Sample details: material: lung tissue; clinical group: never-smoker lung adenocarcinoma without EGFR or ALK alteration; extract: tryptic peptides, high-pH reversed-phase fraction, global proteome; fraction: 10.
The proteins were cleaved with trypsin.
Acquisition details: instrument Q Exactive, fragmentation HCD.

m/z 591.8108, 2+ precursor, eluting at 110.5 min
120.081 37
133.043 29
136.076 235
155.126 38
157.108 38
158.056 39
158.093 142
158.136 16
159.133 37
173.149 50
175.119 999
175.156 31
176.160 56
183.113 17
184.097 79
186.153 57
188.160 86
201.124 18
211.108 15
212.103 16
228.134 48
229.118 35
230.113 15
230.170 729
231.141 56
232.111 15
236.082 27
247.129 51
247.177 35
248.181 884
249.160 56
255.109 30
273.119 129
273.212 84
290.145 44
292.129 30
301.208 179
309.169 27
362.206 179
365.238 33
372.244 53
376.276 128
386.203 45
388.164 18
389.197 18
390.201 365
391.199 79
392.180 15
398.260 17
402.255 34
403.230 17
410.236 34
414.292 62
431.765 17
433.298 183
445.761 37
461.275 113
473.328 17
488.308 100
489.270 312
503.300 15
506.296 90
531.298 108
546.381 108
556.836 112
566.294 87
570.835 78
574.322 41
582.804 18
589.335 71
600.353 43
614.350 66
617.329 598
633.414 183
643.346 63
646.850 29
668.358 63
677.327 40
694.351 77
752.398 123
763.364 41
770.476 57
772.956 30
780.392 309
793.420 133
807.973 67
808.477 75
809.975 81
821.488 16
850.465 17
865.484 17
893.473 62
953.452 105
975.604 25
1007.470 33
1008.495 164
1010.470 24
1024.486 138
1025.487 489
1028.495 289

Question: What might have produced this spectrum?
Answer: [+229.1629]-C[+57.0215]VQYLDR
P(correct): 0.99
Not ruled out: none in contention

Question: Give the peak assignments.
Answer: 175.119 is y1 | 230.170 is intact tag | 617.329 is b3 | 390.201 is b1 | 489.270 is b2 | 780.392 is b4 | 136.076 is imm. Y | 362.206 is a1 | 1008.495 is b6 | 158.093 is y1-NH3 | 793.420 is y6 | 273.119 is y2-NH3 | 752.398 is a4 | 461.275 is a2 | 566.294 is y4 | 391.199 is int. VQY | 694.351 is y5 | 589.335 is a3 | 893.473 is b5 | 386.203 is y3-NH3 | 290.145 is y2 | 763.364 is b4-NH3 | 677.327 is y5-NH3 | 157.108 is y1-H2O | 133.043 is imm. C(cam) | 582.804 is prec-H2O++ | 865.484 is a5 | 403.230 is y3 | 392.180 is int. YLD

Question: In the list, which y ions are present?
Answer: y1, y2, y3, y4, y5 and y6.

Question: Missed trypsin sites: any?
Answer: Missed cleavages: none.

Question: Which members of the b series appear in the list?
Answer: b1, b2, b3, b4, b5 and b6.